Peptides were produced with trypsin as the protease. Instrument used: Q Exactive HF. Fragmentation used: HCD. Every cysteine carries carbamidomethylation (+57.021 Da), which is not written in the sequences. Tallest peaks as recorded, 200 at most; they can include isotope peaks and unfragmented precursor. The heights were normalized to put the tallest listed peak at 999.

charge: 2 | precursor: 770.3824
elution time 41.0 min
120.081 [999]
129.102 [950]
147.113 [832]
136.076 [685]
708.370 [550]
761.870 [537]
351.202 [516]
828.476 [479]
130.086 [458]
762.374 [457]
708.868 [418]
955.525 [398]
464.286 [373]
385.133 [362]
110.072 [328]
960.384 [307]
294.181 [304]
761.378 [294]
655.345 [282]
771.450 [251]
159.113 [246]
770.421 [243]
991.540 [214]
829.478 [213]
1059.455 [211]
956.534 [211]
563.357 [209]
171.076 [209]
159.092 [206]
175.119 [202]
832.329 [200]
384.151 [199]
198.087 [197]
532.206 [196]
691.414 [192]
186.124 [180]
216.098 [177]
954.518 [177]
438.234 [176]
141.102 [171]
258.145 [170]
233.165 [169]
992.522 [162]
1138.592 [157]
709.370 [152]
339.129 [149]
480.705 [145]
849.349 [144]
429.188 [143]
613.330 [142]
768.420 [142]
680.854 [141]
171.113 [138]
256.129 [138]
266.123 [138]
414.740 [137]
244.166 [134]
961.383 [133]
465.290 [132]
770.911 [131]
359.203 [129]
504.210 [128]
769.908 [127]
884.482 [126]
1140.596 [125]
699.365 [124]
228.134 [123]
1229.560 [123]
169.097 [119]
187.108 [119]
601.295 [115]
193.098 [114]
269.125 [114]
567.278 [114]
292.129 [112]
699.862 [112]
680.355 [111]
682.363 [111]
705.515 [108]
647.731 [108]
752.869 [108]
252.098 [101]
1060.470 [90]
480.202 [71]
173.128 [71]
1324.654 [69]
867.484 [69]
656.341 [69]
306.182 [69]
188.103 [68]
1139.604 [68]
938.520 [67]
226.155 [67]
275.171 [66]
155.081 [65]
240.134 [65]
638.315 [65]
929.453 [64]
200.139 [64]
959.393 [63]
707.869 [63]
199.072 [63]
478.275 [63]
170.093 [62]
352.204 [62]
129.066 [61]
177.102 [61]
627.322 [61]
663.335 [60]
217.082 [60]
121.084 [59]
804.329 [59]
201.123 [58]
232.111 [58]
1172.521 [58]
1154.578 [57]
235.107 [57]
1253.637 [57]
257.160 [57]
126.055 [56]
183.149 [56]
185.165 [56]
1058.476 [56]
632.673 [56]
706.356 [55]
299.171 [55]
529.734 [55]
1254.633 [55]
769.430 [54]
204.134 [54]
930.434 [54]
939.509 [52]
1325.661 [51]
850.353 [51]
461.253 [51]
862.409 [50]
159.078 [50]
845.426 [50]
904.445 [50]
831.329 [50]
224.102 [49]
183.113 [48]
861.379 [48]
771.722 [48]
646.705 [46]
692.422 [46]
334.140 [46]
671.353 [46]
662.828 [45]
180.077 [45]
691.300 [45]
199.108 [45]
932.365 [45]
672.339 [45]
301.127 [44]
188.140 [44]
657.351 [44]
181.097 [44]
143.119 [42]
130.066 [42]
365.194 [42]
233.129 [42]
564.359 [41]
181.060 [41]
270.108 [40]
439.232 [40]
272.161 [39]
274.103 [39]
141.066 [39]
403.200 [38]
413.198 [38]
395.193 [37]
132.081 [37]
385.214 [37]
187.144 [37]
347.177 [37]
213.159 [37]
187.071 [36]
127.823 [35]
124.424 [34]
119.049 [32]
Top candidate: QSADFYHQVLGFK - very high
Chemical formula: C72H102N18O20 | Intensity explained: 55% | Backbone bonds with an ion: 12 of 12 | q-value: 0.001 | Measured neutral mass: 1538.750 Da | Termini: one end was not made by the enzyme | Stretches of unproven order: none
Assigned peaks: 110.072 is Imm-H, 120.081 is Imm-F, 121.084 is Imm-F iso1, 129.102 is y1-H2O, 130.086 is y1-NH3, 136.076 is Imm-Y, 141.066 is int SA-H2O, 143.119 is int LG-CO, 147.113 is y1, 159.078 is int SA, 171.113 is int LG, 185.165 is int VL-CO, 187.071 is int AD, 188.103 is a2, 198.087 is b2-H2O, 199.072 is b2-NH3, 200.139 is int QV-CO, 213.159 is int VL, 216.098 is b2, 228.134 is int QV, 266.123 is int HQ, 269.125 is b3-H2O, 270.108 is b3-NH3, 274.103 is int SAD, 294.181 is y2, 301.127 is int YH, 334.140 is int ADF, 351.202 is y3, 352.204 is y3 iso1, 365.194 is int HQV, 384.151 is b4-H2O, 385.133 is b4-NH3, 414.740 is y7++, 429.188 is int YHQ, 464.286 is y4, 465.290 is y4 iso1, 478.275 is int HQVL, 480.202 is b8-H2O++, 480.705 is b8-NH3++, 529.734 is b9-H2O++, 532.206 is b5-NH3, 563.357 is y5, 564.359 is y5 iso1, 627.322 is y10++, 662.828 is y11++, 663.335 is y11++ iso1, 691.414 is y6, 692.422 is y6 iso1, 706.356 is y12++, 761.378 is precursor-H2O++, 761.870 is precursor-NH3++, 762.374 is precursor-NH3++ iso1, 828.476 is y7, 829.478 is y7 iso1, 831.329 is b7-H2O, 832.329 is b7-NH3, 849.349 is b7, 850.353 is b7 iso1, 959.393 is b8-H2O, 960.384 is b8-NH3, 961.383 is b8-NH3 iso1, 991.540 is y8, 1058.476 is b9-H2O, 1059.455 is b9-NH3, 1138.592 is y9, 1139.604 is y9 iso1, 1172.521 is b10-NH3, 1229.560 is b11-NH3, 1253.637 is y10, 1254.633 is y10 iso1, 1324.654 is y11, 1325.661 is y11 iso1